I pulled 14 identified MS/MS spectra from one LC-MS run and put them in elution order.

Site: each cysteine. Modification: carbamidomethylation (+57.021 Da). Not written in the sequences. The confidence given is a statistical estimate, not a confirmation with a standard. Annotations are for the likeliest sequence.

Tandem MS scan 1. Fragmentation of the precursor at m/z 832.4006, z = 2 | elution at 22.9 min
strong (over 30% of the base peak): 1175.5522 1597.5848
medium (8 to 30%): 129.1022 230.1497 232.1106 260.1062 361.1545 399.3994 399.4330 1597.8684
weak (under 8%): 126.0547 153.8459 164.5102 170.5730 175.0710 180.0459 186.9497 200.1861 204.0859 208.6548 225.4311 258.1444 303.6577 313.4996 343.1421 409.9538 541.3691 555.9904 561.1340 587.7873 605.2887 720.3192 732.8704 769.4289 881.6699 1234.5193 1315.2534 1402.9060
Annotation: 129.1022: y1-H2O; 230.1497: internal TK; 232.1106: a2; 258.1444: y2-NH3; 260.1062: b2; 343.1421: b3-H2O; 361.1545: b3; 605.2887: y5; 720.3192: y6; 1175.5522: y11
Call: CVTKPGTSLDNSEQK
Confidence: 90%
Competing matches: n/a
Precursor mass error: -1.0 ppm
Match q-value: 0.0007
Neutral mass: 1662.787 Da

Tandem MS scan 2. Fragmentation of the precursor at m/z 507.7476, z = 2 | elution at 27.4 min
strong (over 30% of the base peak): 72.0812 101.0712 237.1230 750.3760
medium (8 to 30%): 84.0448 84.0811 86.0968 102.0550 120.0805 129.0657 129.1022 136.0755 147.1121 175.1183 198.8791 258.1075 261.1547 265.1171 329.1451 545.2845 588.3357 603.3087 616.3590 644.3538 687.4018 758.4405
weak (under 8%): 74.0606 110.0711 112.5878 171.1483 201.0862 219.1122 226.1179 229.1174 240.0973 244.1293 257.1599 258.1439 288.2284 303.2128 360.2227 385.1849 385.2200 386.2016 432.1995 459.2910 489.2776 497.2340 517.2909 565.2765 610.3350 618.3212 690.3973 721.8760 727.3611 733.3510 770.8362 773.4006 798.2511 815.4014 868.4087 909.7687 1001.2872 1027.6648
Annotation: 74.0606: a1; 84.0448: immonium E-H2O; 84.0811: immonium K-NH3; 101.0712: immonium Q; 102.0550: immonium E; 120.0805: immonium F; 129.1022: y1-H2O; 136.0755: immonium Y; 147.1121: y1; 237.1230: a2; 257.1599: y2-H2O; 258.1439: y2-NH3; 265.1171: b2; 385.2200: y3-H2O; 386.2016: y3-NH3; 603.3087: y5; 733.3510: y6-NH3; 750.3760: y6
Call: TYFAEQQK
Confidence: 90%
Competing matches: n/a
Precursor mass error: -1.1 ppm
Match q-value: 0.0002
Neutral mass: 1013.481 Da
Apparently also in the isolation window: GAEAVEVVNK (2+), giving 129.0657: b2; 258.1075: b3; 261.1547: y2; 329.1451: b4; 360.2227: y3; 459.2910: y4; 588.3357: y5; 687.4018: y6; 758.4405: y7

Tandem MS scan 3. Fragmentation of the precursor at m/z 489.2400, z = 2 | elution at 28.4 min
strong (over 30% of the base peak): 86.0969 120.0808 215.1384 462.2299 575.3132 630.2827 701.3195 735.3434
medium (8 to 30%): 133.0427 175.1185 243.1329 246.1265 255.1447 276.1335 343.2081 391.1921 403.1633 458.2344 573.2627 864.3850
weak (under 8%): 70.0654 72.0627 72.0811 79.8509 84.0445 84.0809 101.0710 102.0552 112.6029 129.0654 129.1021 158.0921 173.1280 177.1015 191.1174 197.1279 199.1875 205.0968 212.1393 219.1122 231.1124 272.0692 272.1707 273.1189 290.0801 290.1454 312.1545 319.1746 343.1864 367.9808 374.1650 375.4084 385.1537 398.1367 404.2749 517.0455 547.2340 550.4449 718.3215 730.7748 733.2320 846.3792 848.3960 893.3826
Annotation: 84.0445: immonium E-H2O; 86.0969: immonium L/I; 102.0552: immonium E; 133.0427: immonium C(cam); 158.0921: y1-NH3; 175.1185: y1; 215.1384: a2; 243.1329: b2; 272.0692: internal EC-H2O; 273.1189: y2-NH3; 290.0801: internal EC; 290.1454: y2; 374.1650: y3-NH3; 385.1537: b3-H2O; 391.1921: y3; 403.1633: b3; 462.2299: y4; 575.3132: y5; 718.3215: y6-NH3; 735.3434: y6; 846.3792: y7-H2O; 864.3850: y7
Call: LECIATDR
Confidence: 99%
Competing matches: n/a
Precursor mass error: +0.7 ppm
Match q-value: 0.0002
Neutral mass: 976.465 Da

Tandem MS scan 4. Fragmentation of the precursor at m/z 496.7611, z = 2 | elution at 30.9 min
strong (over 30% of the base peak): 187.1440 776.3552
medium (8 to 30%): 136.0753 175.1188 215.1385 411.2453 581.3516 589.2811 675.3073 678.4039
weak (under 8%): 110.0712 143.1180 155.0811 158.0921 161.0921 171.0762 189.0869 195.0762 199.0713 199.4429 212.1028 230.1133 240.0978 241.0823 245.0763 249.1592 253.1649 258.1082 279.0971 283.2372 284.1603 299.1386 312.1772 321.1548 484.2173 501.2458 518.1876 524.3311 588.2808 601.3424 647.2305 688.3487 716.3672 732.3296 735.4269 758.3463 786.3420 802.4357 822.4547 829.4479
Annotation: 136.0753: immonium Y; 158.0921: y1-NH3; 175.1188: y1; 249.1592: a2; 601.3424: y5; 716.3672: y6; 829.4479: y7
Call: YLDQGIQR
Confidence: 90%
Competing matches: n/a
Precursor mass error: -1.1 ppm
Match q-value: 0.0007
Neutral mass: 991.508 Da
Apparently also in the isolation window: QEYDESGPGIVHR (3+), giving 258.1082: b2; 312.1772: y2; 411.2453: y3; 524.3311: y4; 581.3516: y5; 678.4039: y6; 735.4269: y7; 822.4547: y8

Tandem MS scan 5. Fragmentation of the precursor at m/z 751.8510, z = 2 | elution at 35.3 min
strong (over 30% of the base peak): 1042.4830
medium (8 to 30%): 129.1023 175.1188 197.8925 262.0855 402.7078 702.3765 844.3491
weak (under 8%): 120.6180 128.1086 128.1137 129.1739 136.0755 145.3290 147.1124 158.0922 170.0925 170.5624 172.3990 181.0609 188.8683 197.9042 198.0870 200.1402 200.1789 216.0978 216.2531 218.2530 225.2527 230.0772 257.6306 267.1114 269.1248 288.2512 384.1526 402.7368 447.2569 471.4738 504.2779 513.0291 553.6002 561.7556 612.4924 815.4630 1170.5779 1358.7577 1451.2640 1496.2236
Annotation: 136.0755: immonium Y; 158.0922: y1-NH3; 175.1188: y1; 198.0870: b2-CH4SO; 262.0855: b2; 269.1248: b3-CH4SO; 504.2779: y4; 1042.4830: y8; 1170.5779: y9
Call: NM(+15.99)AKPYYDITDR
Confidence: 90%
Competing matches: n/a
Precursor mass error: +0.2 ppm
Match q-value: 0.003
Neutral mass: 1501.687 Da

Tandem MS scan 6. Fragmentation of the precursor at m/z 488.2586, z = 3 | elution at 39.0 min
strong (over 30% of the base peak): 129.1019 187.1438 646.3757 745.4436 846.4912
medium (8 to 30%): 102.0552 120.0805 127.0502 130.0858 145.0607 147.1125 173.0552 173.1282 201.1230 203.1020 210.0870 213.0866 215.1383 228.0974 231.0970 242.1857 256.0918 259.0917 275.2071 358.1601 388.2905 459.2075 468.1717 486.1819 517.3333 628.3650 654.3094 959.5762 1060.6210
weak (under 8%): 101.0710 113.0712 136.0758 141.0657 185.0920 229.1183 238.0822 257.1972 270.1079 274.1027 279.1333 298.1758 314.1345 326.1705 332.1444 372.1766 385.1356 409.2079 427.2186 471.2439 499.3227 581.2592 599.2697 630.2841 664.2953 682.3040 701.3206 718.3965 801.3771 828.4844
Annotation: 102.0552: immonium E; 129.1019: y1-H2O; 130.0858: y1-NH3; 145.0607: a2; 147.1125: y1; 173.0552: b2; 173.1282: internal TV-CO; 187.1438: internal TI-CO; 201.1230: internal TV; 203.1020: internal TE-CO; 213.0866: internal TE-H2O; 215.1383: internal TI; 229.1183: internal VE; 231.0970: internal TE; 242.1857: internal LK; 256.0918: b3-H2O; 257.1972: y2-H2O; 259.0917: internal EE; 274.1027: b3; 275.2071: y2; 314.1345: internal TET-H2O; 332.1444: internal TET; 358.1601: internal VEE; 372.1766: internal EEL; 385.1356: b4-H2O; 388.2905: y3; 459.2075: internal TVEE; 471.2439: internal VEEL; 486.1819: b5-H2O; 499.3227: y4-H2O; 517.3333: y4; 599.2697: b6-H2O; 628.3650: y5-H2O; 646.3757: y5; 745.4436: y6; 828.4844: y7-H2O; 846.4912: y7; 959.5762: y8; 1060.6210: y9
Call: DGTETITVEELKK
Confidence: 99%
Competing matches: n/a
Precursor mass error: -1.6 ppm
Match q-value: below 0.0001
Neutral mass: 1461.754 Da

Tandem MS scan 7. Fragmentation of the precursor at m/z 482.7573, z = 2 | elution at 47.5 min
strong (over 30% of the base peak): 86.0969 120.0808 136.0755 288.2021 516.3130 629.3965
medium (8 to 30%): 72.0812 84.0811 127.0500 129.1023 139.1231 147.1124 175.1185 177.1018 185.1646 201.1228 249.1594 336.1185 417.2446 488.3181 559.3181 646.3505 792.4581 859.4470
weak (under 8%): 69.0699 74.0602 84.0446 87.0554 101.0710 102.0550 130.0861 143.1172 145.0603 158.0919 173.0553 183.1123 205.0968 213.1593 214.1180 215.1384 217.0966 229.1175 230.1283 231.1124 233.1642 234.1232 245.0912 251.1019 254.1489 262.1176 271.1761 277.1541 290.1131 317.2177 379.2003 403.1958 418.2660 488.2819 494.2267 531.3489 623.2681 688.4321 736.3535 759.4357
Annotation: 72.0812: immonium V; 84.0446: immonium E-H2O; 86.0969: immonium L/I; 102.0550: immonium E; 136.0755: immonium Y; 145.0603: a2; 158.0919: y1-NH3; 173.0553: b2; 175.1185: y1; 185.1646: internal LV-CO; 201.1228: internal VE-CO; 213.1593: internal LV; 229.1175: internal VE; 249.1594: internal YL-CO; 271.1761: y2-NH3; 277.1541: internal YL; 288.2021: y2; 336.1185: b3; 417.2446: y3; 516.3130: y4; 629.3965: y5; 792.4581: y6
Call: GDYLVEIR
Confidence: 99%
Competing matches: n/a
Precursor mass error: -2.6 ppm
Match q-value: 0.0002
Neutral mass: 963.500 Da

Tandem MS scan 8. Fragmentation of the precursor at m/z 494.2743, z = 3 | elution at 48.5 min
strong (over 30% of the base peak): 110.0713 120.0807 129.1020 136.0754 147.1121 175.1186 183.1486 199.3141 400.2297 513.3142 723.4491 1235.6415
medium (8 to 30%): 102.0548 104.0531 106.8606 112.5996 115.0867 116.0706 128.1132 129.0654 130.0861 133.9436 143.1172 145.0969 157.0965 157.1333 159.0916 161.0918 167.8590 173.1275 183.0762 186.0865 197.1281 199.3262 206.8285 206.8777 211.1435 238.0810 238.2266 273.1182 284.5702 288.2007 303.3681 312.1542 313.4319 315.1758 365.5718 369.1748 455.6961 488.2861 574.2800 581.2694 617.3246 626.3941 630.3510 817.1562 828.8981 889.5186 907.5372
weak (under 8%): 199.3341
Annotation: 161.0918: a2; 175.1186: y1; 273.1182: internal SGQ; 400.2297: y3; 513.3142: y4; 574.2800: b6; 626.3941: y5; 723.4491: y6; 889.5186: y8-H2O; 907.5372: y8
Call: TSSGQLPSPLIPQR
Confidence: 90%
Competing matches: n/a
Precursor mass error: -2.3 ppm
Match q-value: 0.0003
Neutral mass: 1479.801 Da

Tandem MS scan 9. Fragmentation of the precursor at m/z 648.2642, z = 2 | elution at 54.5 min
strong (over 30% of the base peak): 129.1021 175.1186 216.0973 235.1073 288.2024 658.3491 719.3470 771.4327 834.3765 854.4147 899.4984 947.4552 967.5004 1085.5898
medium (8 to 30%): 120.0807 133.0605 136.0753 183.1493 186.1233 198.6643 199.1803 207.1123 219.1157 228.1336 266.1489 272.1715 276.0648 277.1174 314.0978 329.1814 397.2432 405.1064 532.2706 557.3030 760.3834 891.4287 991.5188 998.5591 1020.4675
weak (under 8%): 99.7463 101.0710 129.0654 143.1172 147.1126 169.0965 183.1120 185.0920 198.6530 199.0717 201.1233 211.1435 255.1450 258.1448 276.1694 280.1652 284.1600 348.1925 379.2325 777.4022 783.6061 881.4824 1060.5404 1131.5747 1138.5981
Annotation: 175.1186: y1; 276.0648: b2; 405.1064: b3; 532.2706: y4; 760.3834: y6; 891.4287: y7; 1020.4675: y8
Call: DCEMIDELDR
Confidence: 90%
Competing matches: n/a
Precursor mass error: -2.4 ppm
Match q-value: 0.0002
Neutral mass: 1294.514 Da
Apparently also in the isolation window: LPSVQLTGPDLR (2+), giving 211.1435: b2; 288.2024: y2; 397.2432: b4; 557.3030: y5; 658.3491: y6; 771.4327: y7; 899.4984: y8; 998.5591: y9; 1085.5898: y10

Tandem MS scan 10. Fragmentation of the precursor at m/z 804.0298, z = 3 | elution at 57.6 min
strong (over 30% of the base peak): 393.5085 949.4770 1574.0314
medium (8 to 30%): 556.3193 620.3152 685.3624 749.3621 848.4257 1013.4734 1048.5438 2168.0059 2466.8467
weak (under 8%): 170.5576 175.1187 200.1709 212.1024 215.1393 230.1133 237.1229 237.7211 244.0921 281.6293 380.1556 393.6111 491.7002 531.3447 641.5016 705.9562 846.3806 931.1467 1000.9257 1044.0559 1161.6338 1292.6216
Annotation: 175.1187: y1; 212.1024: b2-H2O; 230.1133: b2; 556.3193: y5-CH4SO; 620.3152: y5; 685.3624: y6-CH4SO; 749.3621: y6; 848.4257: y7-CH4SO; 949.4770: y8-CH4SO; 1013.4734: y8; 1048.5438: y9-CH4SO
Call: TQEDDPNANEALVTYEANM(+15.99)IR
Confidence: 90%
Competing matches: n/a
Precursor mass error: -3.3 ppm
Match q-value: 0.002
Neutral mass: 2409.068 Da

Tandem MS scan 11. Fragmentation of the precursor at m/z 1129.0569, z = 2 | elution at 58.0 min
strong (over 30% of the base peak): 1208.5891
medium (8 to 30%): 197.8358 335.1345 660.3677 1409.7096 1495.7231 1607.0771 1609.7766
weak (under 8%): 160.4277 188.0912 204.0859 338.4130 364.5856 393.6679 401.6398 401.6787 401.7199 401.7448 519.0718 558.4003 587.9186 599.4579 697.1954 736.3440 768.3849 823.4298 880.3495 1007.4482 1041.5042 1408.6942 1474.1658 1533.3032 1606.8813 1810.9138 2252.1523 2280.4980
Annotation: 335.1345: b3; 660.3677: y6; 823.4298: y7; 1208.5891: y11; 1408.6942: y13; 1409.7096: y13 isotope; 1495.7231: y14; 1609.7766: y15
Call: YGNLSLNSSLPSSNYPSISTR
Confidence: 90%
Competing matches: n/a
Precursor mass error: -1.3 ppm
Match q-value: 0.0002
Neutral mass: 2256.099 Da

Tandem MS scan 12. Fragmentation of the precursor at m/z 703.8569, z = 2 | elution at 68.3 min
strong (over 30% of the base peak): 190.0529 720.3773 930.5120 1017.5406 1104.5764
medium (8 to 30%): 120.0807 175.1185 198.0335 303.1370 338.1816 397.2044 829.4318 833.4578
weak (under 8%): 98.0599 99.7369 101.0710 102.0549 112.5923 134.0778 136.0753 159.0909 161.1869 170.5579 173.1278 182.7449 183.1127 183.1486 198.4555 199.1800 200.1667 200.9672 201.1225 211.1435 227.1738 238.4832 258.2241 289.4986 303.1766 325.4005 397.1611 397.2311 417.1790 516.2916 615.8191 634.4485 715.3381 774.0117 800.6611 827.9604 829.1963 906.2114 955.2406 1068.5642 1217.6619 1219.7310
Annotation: 101.0710: immonium Q; 120.0807: immonium F; 173.1278: internal LS-CO; 175.1185: y1; 183.1127: internal LS-H2O; 183.1486: internal PL-CO; 190.0529: b1; 201.1225: internal LS; 211.1435: internal PL; 303.1370: b2; 303.1766: y2; 516.2916: y4; 720.3773: y6; 833.4578: y7; 930.5120: y8; 1017.5406: y9; 1104.5764: y10; 1217.6619: y11
Call: (+42.01)-M(+15.99)LSSPLGFNVQR
Confidence: 99%
Competing matches: n/a
Precursor mass error: -2.2 ppm
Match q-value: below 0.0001
Neutral mass: 1405.699 Da

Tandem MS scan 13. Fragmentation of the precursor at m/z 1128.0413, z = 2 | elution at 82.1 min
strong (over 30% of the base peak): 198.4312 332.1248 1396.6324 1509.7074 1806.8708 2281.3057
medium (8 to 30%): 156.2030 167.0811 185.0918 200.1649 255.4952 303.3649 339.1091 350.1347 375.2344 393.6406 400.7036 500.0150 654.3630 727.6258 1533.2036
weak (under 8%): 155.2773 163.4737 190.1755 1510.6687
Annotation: 167.0811: internal PS-H2O; 185.0918: internal PS; 332.1248: b3-H2O; 350.1347: b3; 375.2344: y3; 1396.6324: y12; 1509.7074: y13; 1806.8708: y16
Call: DSFVPSIINFNTDDVTDSIR
Confidence: 90%
Competing matches: n/a
Precursor mass error: -3.2 ppm
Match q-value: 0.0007
Neutral mass: 2254.068 Da

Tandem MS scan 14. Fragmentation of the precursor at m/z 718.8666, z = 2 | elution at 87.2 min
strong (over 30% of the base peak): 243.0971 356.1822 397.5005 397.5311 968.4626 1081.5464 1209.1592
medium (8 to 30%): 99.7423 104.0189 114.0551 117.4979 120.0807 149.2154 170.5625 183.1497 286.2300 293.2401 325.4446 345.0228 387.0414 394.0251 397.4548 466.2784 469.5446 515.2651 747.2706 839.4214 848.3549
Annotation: 114.0551: b1; 120.0807: immonium F; 243.0971: b2; 356.1822: b3; 839.4214: y8; 968.4626: y9; 1081.5464: y10
Call: (+42.01)-AELLEGFSNSLSK
Confidence: 90%
Competing matches: n/a
Precursor mass error: -0.6 ppm
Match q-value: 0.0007
Neutral mass: 1435.719 Da

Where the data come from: Taxon: Schistosoma mansoni. Reanalysis of shotgun proteomics data from dissected esophageal fragments of adult Schistosoma mansoni worms, aimed at characterising esophageal gland proteins (such as MEG proteins) as potential vaccine antigens. The original design compared esophageal fragments with the posterior male body as a reference proteome. The sample: material: esophageal fragment of adult worm; time: adult, 45 days after mouse infection. Protein digestion was performed with trypsin. Spectrometer: Q Exactive HF.